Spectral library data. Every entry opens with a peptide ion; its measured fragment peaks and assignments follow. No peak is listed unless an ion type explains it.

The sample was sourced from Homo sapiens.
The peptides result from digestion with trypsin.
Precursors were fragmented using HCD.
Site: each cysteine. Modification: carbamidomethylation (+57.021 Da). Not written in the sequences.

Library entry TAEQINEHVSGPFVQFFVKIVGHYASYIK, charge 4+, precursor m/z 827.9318
110.072 11 [immonium H] / 120.081 14 [immonium F] / 129.102 18 [y1-H2O] / 130.086 5 [y1-NH3] / 136.076 6 [immonium Y]
145.097 100 [a2] / 147.113 9 [y1] / 173.092 67 [b2] / 201.087 7 [int. AE] / 228.134 6 [int. IN]
240.098 15 [int. EQ-H2O] / 258.108 13 [int. EQ] / 260.197 7 [y2] / 284.123 6 [b3-H2O] / 302.133 14 [b3]
381.149 8 [int. NEH] / 430.193 12 [b4] / 480.219 7 [int. NEHV] / 510.293 9 [y4] / 581.329 8 [y5]
639.864 10 [y11²⁺] / 744.393 11 [y6] / 762.933 8 [y13²⁺] / 763.437 9 [y13²⁺ M+1] / 836.465 16 [y14²⁺]
881.449 10 [y7] / 891.986 7 [y15-NH3²⁺] / 892.482 8 [y15-NH3²⁺ M+1] / 900.493 14 [y15²⁺] / 922.821 9 [y24³⁺]
938.473 33 [y8] / 950.028 6 [y16²⁺] / 960.520 12 [y25³⁺] / 1003.205 10 [y26³⁺] / 1037.542 25 [y9]
1046.215 28 [y27³⁺] / 1069.897 7 [y28³⁺] / 1072.087 7 [y18²⁺] / 1100.601 12 [y19²⁺] / 1144.116 27 [y20²⁺]
1144.618 45 [y20²⁺ M+1] / 1150.626 23 [y10] / 1193.653 12 [y21²⁺] / 1278.722 15 [y11] / 1377.792 8 [y12]
Probability: 99%

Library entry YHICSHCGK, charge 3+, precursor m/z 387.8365
110.072 100 [immonium H] / 129.102 16 [y1-H2O] / 136.076 73 [immonium Y] / 147.113 7 [y1] / 251.115 5 [y4²⁺]
273.135 8 [a2] / 301.129 53 [b2] / 333.482 83 [y8³⁺] / 364.165 22 [y3] / 374.646 15 [y6²⁺]
382.161 5 [parent-NH3³⁺] / 431.189 32 [y7²⁺] / 499.718 33 [y8²⁺] / 501.223 5 [y4] / 588.253 20 [y5]
748.286 30 [y6]
Probability: 99%